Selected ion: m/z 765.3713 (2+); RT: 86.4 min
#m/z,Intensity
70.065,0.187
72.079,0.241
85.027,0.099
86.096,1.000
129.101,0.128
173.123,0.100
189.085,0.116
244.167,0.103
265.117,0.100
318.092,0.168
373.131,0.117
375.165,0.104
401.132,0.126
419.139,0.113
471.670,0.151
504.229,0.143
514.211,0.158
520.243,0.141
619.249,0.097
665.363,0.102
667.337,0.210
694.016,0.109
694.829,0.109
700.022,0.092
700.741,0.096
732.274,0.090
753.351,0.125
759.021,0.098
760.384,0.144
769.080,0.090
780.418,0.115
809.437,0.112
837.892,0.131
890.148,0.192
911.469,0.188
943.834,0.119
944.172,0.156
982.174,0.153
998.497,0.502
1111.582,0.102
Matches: {"SDDTISMIESYLR": "90%"}
Modifications: none; Formula: C64H104N16O25S; Precursor error: +13.1 ppm; Share of listed intensity explained: 45%; Bond coverage: 6 of 12; Protein: Aconitate hydratase (L484_026617, W9T0N0); Position in protein: 390-402; Observed mass: 1528.728 Da
Peaks accounted for: 667.337 (y5), 780.418 (y6), 911.469 (y7), 998.497 (y8), 1111.582 (y9), 318.092 (b3), 419.139 (b4), 619.249 (b6), 401.132 (b4-H2O), 514.211 (b5-H2O), 732.274 (b7-H2O), 86.096 (Imm-L/I)

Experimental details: Sample origin: Morus alba. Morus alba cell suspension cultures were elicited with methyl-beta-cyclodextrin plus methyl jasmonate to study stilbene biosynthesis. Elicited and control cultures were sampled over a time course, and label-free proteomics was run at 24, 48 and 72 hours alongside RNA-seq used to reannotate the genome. The sample: material: suspension culture cells; extract: total protein, phenol extraction, tryptic digest; time: 48 h. Protease: trypsin. Run on 6550 iFunnel Q-TOF LC/MS, fragmented with CID.